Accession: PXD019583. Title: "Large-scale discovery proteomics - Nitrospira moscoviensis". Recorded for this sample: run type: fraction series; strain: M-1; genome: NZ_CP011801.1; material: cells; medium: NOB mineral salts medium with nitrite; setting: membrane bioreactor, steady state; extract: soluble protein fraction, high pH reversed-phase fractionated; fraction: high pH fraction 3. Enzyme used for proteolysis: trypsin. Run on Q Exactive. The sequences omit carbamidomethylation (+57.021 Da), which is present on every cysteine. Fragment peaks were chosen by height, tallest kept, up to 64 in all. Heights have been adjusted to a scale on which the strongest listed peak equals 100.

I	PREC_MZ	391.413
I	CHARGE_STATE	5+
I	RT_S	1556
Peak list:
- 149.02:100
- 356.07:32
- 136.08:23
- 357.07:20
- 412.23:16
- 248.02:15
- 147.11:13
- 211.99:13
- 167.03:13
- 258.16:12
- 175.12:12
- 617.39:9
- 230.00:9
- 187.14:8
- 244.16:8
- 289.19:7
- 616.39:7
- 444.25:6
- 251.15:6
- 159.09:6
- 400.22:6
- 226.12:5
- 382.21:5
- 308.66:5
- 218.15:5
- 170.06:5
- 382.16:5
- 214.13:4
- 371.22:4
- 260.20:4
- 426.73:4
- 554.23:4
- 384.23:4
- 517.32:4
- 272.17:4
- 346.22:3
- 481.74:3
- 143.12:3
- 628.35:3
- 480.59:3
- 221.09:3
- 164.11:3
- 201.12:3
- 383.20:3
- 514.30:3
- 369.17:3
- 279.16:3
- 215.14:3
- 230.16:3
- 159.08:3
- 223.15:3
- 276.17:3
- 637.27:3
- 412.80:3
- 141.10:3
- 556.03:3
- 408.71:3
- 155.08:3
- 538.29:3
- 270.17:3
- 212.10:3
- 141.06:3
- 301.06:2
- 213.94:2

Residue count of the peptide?
Length: 18 residues.

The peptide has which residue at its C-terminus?
Lysine, K.

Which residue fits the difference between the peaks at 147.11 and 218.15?
The difference is 71.04, which corresponds to alanine (A), residue mass 71.04.

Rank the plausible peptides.
RTPGVGEHQLHINPQAAK [very high]

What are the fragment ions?
412.23 → b4
147.11 → y1
258.16 → b2
289.19 → y3
400.22 → y4-NH3
218.15 → y2
371.22 → y7^2
384.23 → a4
481.74 → b9^2
628.35 → y6
480.59 → b13^3
201.12 → y2-NH3
514.30 → y5
230.16 → a2
408.71 → b8-H2O^2
538.29 → b10^2

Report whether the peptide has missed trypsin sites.
1 (after R1).